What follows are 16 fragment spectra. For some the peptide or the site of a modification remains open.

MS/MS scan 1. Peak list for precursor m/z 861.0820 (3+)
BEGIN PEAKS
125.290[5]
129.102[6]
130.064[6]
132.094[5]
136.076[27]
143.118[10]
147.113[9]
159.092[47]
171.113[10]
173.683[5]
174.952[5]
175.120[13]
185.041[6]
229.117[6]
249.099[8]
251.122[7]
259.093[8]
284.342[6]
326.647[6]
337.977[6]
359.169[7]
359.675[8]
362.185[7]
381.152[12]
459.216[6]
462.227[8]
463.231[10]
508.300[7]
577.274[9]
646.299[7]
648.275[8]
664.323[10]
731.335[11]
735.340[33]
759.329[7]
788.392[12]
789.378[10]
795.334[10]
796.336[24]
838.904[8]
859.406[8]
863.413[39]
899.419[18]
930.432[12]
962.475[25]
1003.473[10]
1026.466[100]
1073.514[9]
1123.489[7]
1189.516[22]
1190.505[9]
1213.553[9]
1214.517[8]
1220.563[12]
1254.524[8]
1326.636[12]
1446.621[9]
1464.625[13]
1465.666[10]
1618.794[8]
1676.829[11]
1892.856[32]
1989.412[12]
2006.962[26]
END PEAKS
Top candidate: LGLGSM[+15.9949]LSEVLDEEEVSKEDQEK isolated at M+1
Reliability: 99%
Explained intensity: 26%
Backbone bonds with an ion: 11 of 22
Marked peaks:
mz,ion
863.41,y7
1892.86,y16
962.48,y8
1464.63,y12
1220.56,y10
789.38,y13²⁺
171.11,b2
143.12,a2
1003.47,y17²⁺
147.11,y1
1073.51,y9-H2O
1446.62,y12-H2O
648.28,y5
838.90,y14²⁺
251.12,y4-H2O²⁺
129.10,y1-H2O

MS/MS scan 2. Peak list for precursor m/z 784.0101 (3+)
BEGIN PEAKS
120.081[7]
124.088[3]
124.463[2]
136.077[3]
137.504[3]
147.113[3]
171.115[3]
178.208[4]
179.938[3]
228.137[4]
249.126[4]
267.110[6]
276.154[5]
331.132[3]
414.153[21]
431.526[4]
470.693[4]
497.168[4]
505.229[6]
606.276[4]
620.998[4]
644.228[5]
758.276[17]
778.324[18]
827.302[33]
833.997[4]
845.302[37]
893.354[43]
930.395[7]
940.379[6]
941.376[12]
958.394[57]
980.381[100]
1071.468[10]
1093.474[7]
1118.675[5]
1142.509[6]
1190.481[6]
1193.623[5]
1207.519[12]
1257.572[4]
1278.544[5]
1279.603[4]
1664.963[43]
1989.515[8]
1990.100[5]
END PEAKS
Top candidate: HEDDFNSLLANLSN[+0.9840]GDTNDEK isolated at M+1
Reliability: 90%
Explained intensity: 80%
Backbone bonds with an ion: 16 of 20
Marked peaks:
mz,ion
980.38,y9
958.39,b8
893.35,y8
845.30,b7
827.30,b7-H2O
414.15,b7-H2O²⁺
778.32,y7
758.28,b6
941.38,b8-NH3
1207.52,y11
1071.47,b9
120.08,Imm-F
1093.47,y10
930.40,a8
267.11,b2
940.38,b8-H2O
1190.48,y11-NH3
505.23,y4
1142.51,b10
1278.54,y12
276.15,y2
644.23,b5
606.28,y5
470.69,b8-H2O²⁺
228.14,internal-NL
497.17,b4
147.11,y1

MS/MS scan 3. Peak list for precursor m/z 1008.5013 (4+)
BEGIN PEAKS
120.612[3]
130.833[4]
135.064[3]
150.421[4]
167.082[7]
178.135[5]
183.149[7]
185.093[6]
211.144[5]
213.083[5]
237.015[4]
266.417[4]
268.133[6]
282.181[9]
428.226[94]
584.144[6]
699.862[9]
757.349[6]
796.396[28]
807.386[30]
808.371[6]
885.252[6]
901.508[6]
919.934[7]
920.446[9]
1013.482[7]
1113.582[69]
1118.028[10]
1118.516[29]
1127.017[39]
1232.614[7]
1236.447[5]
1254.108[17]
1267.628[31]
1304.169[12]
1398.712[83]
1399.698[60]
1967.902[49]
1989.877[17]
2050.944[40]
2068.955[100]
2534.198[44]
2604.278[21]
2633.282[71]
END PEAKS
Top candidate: RVGN[+0.9840]GPVDTREESNTPQETPSPLAVPSTPDLEVQTSPK
Reliability: 85%
Mass error: -0.2 ppm
Explained intensity: 78%
Backbone bonds with an ion: 11 of 37
Marked peaks:
mz,ion
2068.96,b19
428.23,b4
1398.71,y13
2633.28,b25
1113.58,y10
1967.90,b18
2534.20,b24
2050.94,b19-H2O
1127.02,b21²⁺
1267.63,b24²⁺
807.39,b15²⁺
1118.52,b21-NH3²⁺
796.40,b8
1118.03,b21-H2O²⁺
699.86,y13²⁺
282.18,internal-PLA
183.15,internal-PL-CO
919.93,b17²⁺
167.08,internal-PS-H2O
901.51,y8
185.09,internal-PS
211.14,internal-PL

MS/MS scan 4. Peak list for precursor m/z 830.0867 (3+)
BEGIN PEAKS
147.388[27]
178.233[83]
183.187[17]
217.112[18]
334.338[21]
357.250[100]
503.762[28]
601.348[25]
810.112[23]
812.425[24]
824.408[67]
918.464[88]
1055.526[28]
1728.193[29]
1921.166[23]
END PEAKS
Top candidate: GVHALRDEQLANQHSTELANQR isolated at M+1
Reliability: 60%
Marked peaks:
mz,ion
918.46,y8
1055.53,y9
503.76,b9²⁺
601.35,y5

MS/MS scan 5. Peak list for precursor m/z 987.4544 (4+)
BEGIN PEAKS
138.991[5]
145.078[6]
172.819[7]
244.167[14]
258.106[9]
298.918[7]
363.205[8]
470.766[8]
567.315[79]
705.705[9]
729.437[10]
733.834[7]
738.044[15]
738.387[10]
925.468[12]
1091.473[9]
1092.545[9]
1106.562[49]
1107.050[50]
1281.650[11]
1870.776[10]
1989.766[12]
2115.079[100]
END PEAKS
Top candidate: ELTDPFGSDEEEEQEPPPAPAVVSN[+0.9840]GNNETAKPPEPK
Reliability: 50%
Marked peaks:
mz,ion
2115.08,y21
567.32,y5
1106.56,y22²⁺
738.04,y22³⁺
244.17,y2
925.47,y18²⁺
1281.65,y12
705.71,y21³⁺
1091.47,b10
363.21,internal-PPPA
733.83,y14-NH3²⁺

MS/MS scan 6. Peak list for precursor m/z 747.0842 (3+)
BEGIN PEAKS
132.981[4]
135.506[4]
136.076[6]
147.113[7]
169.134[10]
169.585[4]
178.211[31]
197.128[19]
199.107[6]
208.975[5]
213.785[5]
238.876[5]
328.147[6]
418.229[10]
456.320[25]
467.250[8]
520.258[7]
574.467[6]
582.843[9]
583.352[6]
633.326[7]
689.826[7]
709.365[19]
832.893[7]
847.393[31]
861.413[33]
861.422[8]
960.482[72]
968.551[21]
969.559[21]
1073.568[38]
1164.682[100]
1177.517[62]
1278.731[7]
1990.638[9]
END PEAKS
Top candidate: LPETPGHEVIPVVEFHPVLK isolated at M+2
Reliability: 90%
Explained intensity: 61%
Backbone bonds with an ion: 6 of 19
Marked peaks:
mz,ion
1164.68,y10
960.48,b9
1073.57,b10
861.41,b8
456.32,y4
969.56,y8 isotope
968.55,y8
709.37,internal-PVVEFH
197.13,internal-PV
169.13,internal-PV-CO
582.84,y10²⁺
147.11,y1
199.11,internal-TP

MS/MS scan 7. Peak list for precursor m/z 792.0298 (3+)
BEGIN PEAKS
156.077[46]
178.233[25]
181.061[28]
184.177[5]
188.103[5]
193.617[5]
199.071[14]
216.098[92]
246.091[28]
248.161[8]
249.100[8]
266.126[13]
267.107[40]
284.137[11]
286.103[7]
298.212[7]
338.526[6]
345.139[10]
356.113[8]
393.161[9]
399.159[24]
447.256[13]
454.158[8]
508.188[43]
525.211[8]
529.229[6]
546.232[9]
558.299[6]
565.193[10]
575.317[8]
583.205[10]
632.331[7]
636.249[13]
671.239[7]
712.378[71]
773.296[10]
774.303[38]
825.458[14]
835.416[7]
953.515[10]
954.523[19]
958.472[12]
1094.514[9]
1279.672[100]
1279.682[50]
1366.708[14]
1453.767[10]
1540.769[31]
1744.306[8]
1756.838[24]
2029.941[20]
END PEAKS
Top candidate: SQEN[+0.9840]GTSESSSPTQQIHQAQTK
Reliability: 90%
Mass error: -0.2 ppm
Explained intensity: 46%
Backbone bonds with an ion: 13 of 21
Marked peaks:
mz,ion
1279.67,y11
216.10,b2
712.38,y6
1540.77,y14
1756.84,y16
2029.94,y19
199.07,b2-NH3
825.46,y7
1366.71,y12
447.26,y4
266.13,internal-HQ
345.14,b3
953.52,y8
575.32,y5
248.16,y2
835.42,y15²⁺
188.10,a2

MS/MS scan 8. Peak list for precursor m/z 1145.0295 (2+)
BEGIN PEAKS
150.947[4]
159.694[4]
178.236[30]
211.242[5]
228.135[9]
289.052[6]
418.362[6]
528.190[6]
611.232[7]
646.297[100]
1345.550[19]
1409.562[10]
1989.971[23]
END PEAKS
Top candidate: QVLDNPLVQQM[+15.9949]MNDPENMR isolated at M+1
Reliability: 30%
Other contenders: QVLDNPLVQQMM[+15.9949]NDPENMR isolated at M+1 [30%]
Marked peaks, taking the likeliest candidate:
mz,ion
646.30,y5
1409.56,y11
228.14,b2

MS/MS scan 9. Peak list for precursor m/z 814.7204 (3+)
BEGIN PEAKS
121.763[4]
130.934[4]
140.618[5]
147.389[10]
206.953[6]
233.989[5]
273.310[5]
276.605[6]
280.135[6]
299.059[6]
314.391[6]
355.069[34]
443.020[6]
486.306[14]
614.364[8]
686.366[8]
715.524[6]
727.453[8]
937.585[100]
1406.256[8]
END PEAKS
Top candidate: DEQDENNTVDNTEPLIQPTLR isolated at M+1
Reliability: 60%
Marked peaks:
mz,ion
937.59,y8
486.31,y4
614.36,y5
727.45,y6

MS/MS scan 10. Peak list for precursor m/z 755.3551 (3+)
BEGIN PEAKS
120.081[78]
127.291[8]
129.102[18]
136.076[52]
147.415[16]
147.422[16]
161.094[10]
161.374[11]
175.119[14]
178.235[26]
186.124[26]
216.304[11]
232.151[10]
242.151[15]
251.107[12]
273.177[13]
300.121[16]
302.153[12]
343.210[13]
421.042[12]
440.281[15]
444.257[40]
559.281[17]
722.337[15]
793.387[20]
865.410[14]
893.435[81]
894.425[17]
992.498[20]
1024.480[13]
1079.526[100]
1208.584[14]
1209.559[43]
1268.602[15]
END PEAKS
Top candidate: STEYILEFAGETEAYDTPAR isolated at M+1
Reliability: 90%
Explained intensity: 34%
Backbone bonds with an ion: 6 of 19
Marked peaks:
mz,ion
120.08,Imm-F
136.08,Imm-Y
444.26,y4
793.39,y7
559.28,y5
300.12,b3-H2O
722.34,y6
175.12,y1
343.21,y3
161.09,a2

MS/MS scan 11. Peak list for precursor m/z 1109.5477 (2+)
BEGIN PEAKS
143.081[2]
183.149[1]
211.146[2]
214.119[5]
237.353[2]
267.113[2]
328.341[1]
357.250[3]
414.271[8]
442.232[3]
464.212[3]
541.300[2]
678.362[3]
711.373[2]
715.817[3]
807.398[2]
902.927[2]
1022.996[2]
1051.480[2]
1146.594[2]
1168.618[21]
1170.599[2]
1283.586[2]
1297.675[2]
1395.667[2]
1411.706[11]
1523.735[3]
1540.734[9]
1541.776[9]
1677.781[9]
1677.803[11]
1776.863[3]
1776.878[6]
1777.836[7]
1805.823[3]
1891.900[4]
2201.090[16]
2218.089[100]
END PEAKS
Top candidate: AAALDVHENEPFNVFQGPLK plus a sodium ion in place of a proton (+21.982 Da), site not determined
Reliability: 90%
Marked peaks:
mz,ion
2218.09,p
1411.71,y12
1677.80,y14
1540.73,y13
414.27,y4
214.12,b3
1891.90,y16
442.23,b5
678.36,b7
1776.86,y15
357.25,y3
1523.74,y13-NH3
715.82,b13²⁺
807.40,b8
902.93,b16²⁺
541.30,b6
1297.68,y11
143.08,b2

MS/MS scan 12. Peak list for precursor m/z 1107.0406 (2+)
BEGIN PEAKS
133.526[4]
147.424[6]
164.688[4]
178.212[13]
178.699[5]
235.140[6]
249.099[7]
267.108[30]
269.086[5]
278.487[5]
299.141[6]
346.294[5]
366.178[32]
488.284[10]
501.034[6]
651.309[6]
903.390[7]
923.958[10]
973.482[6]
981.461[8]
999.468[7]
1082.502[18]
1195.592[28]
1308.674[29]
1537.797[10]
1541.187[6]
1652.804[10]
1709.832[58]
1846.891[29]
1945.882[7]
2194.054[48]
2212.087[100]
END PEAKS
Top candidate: EHVHGDEVILTYGASDLAER isolated at M+2
Reliability: 90%
Explained intensity: 32%
Backbone bonds with an ion: 7 of 19
Marked peaks:
mz,ion
366.18,b3
267.11,b2
1308.67,y12
1195.59,y11
1082.50,y10
488.28,y4
981.46,y9
903.39,b8
249.10,b2-H2O

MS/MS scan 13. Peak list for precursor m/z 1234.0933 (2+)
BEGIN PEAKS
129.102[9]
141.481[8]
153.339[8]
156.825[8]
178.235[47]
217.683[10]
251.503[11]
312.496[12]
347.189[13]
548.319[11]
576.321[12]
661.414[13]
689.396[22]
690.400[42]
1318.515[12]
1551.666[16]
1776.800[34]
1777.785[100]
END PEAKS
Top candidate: KFSNVIPEPFKDEDDEDIEAK isolated at M+2
Reliability: 60%
Marked peaks:
mz,ion
690.40,b6 isotope
1776.80,y15
689.40,b6
347.19,y3
576.32,b5
548.32,a5
129.10,y1-H2O

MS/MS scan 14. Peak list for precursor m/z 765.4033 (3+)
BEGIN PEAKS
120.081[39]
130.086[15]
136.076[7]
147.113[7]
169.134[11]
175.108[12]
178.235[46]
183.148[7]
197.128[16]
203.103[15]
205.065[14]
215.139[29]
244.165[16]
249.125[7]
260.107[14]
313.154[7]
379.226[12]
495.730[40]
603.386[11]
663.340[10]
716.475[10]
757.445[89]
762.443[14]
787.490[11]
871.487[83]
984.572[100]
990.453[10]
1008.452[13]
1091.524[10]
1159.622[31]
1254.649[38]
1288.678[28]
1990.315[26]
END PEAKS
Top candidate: TTPVSSTSTFNSVINPTLTTPK isolated at M+1
Reliability: 90%
Explained intensity: 57%
Backbone bonds with an ion: 6 of 21
Marked peaks:
mz,ion
984.57,y9
757.45,y7
871.49,y8
120.08,Imm-F
215.14,internal-TL
197.13,internal-PV
244.17,y2
203.10,b2
130.09,y1-NH3
379.23,y7²⁺
175.11,a2
169.13,internal-PV-CO
147.11,y1
249.13,internal-TF

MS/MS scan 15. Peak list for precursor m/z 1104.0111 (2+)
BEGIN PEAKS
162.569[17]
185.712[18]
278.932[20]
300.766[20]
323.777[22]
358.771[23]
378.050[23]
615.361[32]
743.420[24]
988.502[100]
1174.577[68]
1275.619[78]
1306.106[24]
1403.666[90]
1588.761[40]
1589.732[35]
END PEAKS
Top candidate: EFIDNGGAGATAN[+0.9840]NMQALQQR
Reliability: 90%
Mass error: +0.2 ppm
Explained intensity: 68%
Backbone bonds with an ion: 7 of 20
Marked peaks:
mz,ion
988.50,y8
1403.67,y13
1275.62,y11
1174.58,y10
1588.76,y16
615.36,y5
743.42,y6

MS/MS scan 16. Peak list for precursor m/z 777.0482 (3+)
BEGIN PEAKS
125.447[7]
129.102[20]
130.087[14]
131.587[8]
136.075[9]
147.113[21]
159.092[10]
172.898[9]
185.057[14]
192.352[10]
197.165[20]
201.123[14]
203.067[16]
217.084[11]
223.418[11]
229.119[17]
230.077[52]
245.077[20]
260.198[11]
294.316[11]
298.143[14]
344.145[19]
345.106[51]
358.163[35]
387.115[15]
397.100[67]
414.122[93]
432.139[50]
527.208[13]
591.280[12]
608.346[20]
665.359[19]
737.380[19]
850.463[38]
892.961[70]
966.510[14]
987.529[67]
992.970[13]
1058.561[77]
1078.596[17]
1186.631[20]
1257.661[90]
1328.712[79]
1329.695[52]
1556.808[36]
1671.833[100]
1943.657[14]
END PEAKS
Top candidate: DNDSIIN[+0.9840]EVAAQAHLENYALK
Reliability: 90%
Mass error: -0.3 ppm
Explained intensity: 77%
Backbone bonds with an ion: 16 of 20
Marked peaks:
mz,ion
1671.83,y15
414.12,b4-H2O
1257.66,y11
1328.71,y12
1058.56,y9
892.96,y16²⁺
987.53,y8
230.08,b2
345.11,b3
432.14,b4
850.46,y7
1556.81,y14
358.16,internal-IN[+0.9840]E
147.11,y1
1186.63,y10
245.08,internal-N[+0.9840]E
129.10,y1-H2O
608.35,y5
737.38,y6
344.15,internal-N[+0.9840]EV
229.12,internal-IN[+0.9840]
203.07,internal-DS
201.12,internal-SI
185.06,internal-DS-H2O
130.09,y1-NH3
527.21,b5-H2O
217.08,internal-N[+0.9840]E-CO
260.20,y2
136.08,Imm-Y

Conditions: Organisms in this study: Spodoptera frugiperda and Trichoplusia ni. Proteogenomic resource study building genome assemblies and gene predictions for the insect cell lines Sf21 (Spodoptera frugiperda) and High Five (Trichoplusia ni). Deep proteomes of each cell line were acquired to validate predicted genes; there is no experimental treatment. Protein digestion was performed with trypsin. The peak lists were processed by MaxQuant, which moves fragments of known charge to their 1+ m/z.